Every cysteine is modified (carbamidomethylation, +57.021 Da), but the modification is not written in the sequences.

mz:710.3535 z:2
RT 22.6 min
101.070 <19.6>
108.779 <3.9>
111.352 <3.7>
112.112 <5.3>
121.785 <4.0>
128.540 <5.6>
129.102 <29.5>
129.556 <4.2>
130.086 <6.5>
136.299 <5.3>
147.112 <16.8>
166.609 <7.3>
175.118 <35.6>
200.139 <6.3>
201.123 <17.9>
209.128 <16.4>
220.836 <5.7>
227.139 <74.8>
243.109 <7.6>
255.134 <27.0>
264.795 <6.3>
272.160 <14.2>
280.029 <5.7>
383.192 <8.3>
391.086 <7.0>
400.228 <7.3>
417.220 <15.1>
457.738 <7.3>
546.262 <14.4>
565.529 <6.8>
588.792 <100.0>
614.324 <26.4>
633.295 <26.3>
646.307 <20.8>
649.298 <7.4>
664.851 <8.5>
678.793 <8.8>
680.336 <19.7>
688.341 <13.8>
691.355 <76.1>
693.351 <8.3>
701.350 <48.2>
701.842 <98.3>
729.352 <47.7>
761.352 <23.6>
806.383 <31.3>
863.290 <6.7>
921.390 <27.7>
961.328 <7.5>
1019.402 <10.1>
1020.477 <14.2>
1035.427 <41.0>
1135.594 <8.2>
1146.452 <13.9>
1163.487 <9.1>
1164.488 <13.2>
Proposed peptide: KDRVDDALCATR, 0.99
Mods: only the fixed ones | Chemical formula: C56H98N20O21S | Calculated monoisotopic mass: 1418.6936 Da | Precursor error: -0.8 ppm | Explained intensity: 45% | Bonds covered: 6 of 11 | Precursor neutral mass: 1418.692 Da | Order not shown by the fragments: V4-D5, A7-T11
Peaks accounted for:
175.118,y1+ +R
691.355,y6+
806.383,y7+ +D
1020.477,y9+ +VD
588.792,y10++ +R
646.307,y11++ +D
400.228,b3+ +KDR
614.324,b5+ +VD
729.352,b6+ +D
701.350,prec-H2O++
701.842,prec-NH3++

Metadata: Sample: Prevotella intermedia ATCC 25611 = DSM 20706. The sample: strain: ATCC 25611; medium: brain-heart infusion and tryptic soy broth with hemin, vitamin K and cysteine; time: 24 h growth. Cleaved with trypsin. The mass spectrometer used for acquisition was Orbitrap Fusion Lumos.